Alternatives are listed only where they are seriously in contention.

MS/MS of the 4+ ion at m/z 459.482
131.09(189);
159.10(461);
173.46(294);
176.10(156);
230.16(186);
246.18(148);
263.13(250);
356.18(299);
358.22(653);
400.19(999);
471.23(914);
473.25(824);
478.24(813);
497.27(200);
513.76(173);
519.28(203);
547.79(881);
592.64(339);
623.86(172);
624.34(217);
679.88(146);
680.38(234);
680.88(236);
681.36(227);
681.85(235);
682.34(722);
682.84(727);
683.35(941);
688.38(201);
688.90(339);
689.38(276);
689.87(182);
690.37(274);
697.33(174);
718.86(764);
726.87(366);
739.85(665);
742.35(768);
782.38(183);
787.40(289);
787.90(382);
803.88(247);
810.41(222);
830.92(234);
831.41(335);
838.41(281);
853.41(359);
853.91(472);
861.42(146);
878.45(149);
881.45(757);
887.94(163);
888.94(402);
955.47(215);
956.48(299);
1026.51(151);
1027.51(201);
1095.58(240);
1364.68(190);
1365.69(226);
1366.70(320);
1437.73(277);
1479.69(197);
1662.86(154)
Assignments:
131.09: z1
176.10: c2
230.16: z2
246.18: y2
263.13: c3
358.22: z3
400.19: c4
471.23: c5
473.25: z4
478.24: z9(2+)
513.76: z10(2+)
519.28: c10(2+)
547.79: c11(2+)
682.34: c14(2+)
682.84: c14(2+) isotope
683.35: z13(2+)
697.33: c7
718.86: z14(2+)
739.85: c15(2+)
742.35: z7
787.40: z15(2+)
787.90: z15(2+) isotope
803.88: c16(2+)
810.41: c8
830.92: z16(2+)
853.41: c17(2+)
853.91: c17(2+) isotope
881.45: c9
955.47: z9
956.48: z9+1
1026.51: z10
1027.51: z10+1
1365.69: z13
1366.70: z13+1
1437.73: z14+1
Candidate: TGSHAEPLARGDPGDQVK - high
Theoretical neutral mass: 1833.8969 Da
Share of listed intensity explained: 69%
Backbone bonds with an ion: 13 of 17
From protein: Constitutive coactivator of PPAR-gamma-like protein 1 (FAM120A, Q6A0A9)
Measured neutral mass: 1833.899 Da
Residues whose order the peaks leave open: T1-G2, E6-P7, D12-G14

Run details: Derived from Mus musculus. Sample conditions: run type: fraction series; strain: C57BL/6; material: hippocampus; extract: synaptosome fraction; treatment: DSSO cross-linking; fraction: SCX fraction 18. The protein sample was treated with trypsin for digestion. Run on LTQ Orbitrap Elite, fragmented with ETD.